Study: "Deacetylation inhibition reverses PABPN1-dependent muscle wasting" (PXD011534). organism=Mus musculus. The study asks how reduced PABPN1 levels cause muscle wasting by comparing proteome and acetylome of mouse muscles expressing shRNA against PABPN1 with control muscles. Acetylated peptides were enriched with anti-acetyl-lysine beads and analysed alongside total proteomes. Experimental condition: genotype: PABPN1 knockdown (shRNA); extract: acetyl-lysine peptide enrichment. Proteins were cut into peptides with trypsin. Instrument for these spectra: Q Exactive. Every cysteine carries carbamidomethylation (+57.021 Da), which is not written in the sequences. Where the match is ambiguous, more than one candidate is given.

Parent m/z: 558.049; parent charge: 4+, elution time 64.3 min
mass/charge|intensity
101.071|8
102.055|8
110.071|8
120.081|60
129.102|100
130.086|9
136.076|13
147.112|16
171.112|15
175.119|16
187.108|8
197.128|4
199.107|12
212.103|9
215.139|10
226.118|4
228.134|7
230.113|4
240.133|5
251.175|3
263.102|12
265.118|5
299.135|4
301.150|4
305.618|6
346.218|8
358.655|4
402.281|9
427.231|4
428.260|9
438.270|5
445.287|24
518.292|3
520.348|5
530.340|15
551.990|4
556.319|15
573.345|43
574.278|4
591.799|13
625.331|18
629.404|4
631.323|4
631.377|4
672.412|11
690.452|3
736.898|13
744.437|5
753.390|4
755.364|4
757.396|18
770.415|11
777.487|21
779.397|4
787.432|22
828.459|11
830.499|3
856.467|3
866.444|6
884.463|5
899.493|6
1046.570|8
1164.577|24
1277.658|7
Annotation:
| m/z | ion |
|---|---|
| 175.119 | y1 |
| 346.218 | y2 |
| 445.287 | y3 |
| 573.345 | y4 |
| 672.412 | y5 |
| 787.432 | y6 |
| 770.415 | b6 |
| 884.463 | b7 |
| 591.799 | b10++ |
| 779.397 | b13++ |
| 428.260 | y3-NH3 |
| 556.319 | y4-NH3 |
| 753.390 | b6-NH3 |
| 866.444 | b7-H2O |
| 1164.577 | b10-H2O |
| 1277.658 | b11-H2O |
| 102.055 | a1 |
| 265.118 | a2 |
| 856.467 | a7 |
| 212.103 | internal NP |
| 228.134 | internal IN |
| 263.102 | internal FD |
| 299.135 | internal PNS |
| 101.071 | imm. Q |
| 110.071 | imm. H |
| 120.081 | imm. F |
| 136.076 | imm. Y |
Sequences that fit: {"EYKVHINPNSLFDVQVK(+43.01)R": 0.90}
Modified residues: carbamylation on K17
Formula: C100H157N29O29
Calculated mass: 2228.1702 Da
Explained intensity: 49%
Backbone bonds with an ion: 9 of 17